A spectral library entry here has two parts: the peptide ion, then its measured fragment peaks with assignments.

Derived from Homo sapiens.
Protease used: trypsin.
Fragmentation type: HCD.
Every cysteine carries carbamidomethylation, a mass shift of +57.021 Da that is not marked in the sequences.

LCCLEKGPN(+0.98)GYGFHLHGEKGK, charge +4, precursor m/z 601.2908
101.072 = 13
102.056 = 8 (imm(E))
110.072 = 48 (imm(H))
120.081 = 24 (imm(F))
127.087 = 9
129.102 = 100 (y1-H2O)
130.086 = 13 (y1-NH3)
131.118 = 48
133.043 = 22 (imm(C(cam)))
136.076 = 28 (imm(Y))
139.050 = 6
147.113 = 14 (y1)
155.082 = 7
157.134 = 11
173.129 = 5
175.119 = 17
178.064 = 15
183.113 = 8
186.124 = 9 (y2-H2O)
187.108 = 5 (y2-NH3)
187.144 = 6
193.097 = 6
198.088 = 8
201.124 = 8
204.135 = 19 (y2)
240.134 = 20
246.127 = 42 (a2)
251.150 = 9
252.133 = 7
257.095 = 11
274.122 = 27 (b2)
297.157 = 6 (int EKG-H2O)
315.167 = 8 (int EKG)
321.069 = 15
332.229 = 11 (y3)
343.142 = 11
345.225 = 17
398.203 = 7 (int KGPN(+0.98))
403.164 = 13 (int CLE)
434.154 = 11 (b3)
452.224 = 6 (int HGEK)
460.253 = 11
518.292 = 19 (y5)
527.252 = 6
573.337 = 13
592.800 = 13
614.766 = 5
637.343 = 8 (y6-H2O)
655.354 = 25 (y6)
656.347 = 11
665.338 = 16 (y12++)
666.353 = 5
688.362 = 10
722.848 = 10 (y13++)
759.403 = 14
768.434 = 11 (y7)
771.384 = 8 (y14++)
791.380 = 6 (y15-NH3++)
799.888 = 11 (y15++)
800.384 = 13 (y15++ M+1)
888.444 = 12
905.499 = 7 (y8)
906.491 = 5
987.515 = 7
Confidence: firm, 99%

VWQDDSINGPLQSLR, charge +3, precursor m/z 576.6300
101.072 = 26 (imm(Q))
110.072 = 26
120.081 = 80
127.087 = 84
129.102 = 56
130.065 = 21
130.086 = 29
132.081 = 38
136.076 = 53
147.113 = 34
155.082 = 18
157.134 = 17
159.092 = 42 (imm(W))
170.061 = 14
173.129 = 21
175.120 = 71 (y1)
183.149 = 31
185.165 = 13
187.087 = 40
187.144 = 19
197.091 = 15
197.129 = 13
198.088 = 12
201.123 = 28
202.082 = 14
210.026 = 15
211.144 = 22
215.103 = 21
215.138 = 14
216.115 = 12
224.103 = 20
228.134 = 12
244.112 = 22
252.098 = 16
258.163 = 34 (a2)
276.156 = 13
282.181 = 19
285.010 = 12
286.155 = 41 (b2)
288.203 = 16 (y2)
310.177 = 13
315.143 = 24
355.070 = 20
357.219 = 23 (y6++)
359.122 = 17 (int QDD)
375.235 = 58 (y3)
391.744 = 13
411.113 = 12
428.139 = 17
429.128 = 13
485.284 = 22 (y4-H2O)
486.270 = 20 (y4-NH3)
503.294 = 100 (y4)
616.380 = 48 (y5)
662.335 = 25
713.286 = 12 (b6-H2O)
713.431 = 74 (y6)
767.416 = 21
770.453 = 60 (y7)
825.398 = 24
849.459 = 17
867.470 = 40 (y8-NH3)
884.496 = 67 (y8)
981.547 = 19
Confidence: firm, 99%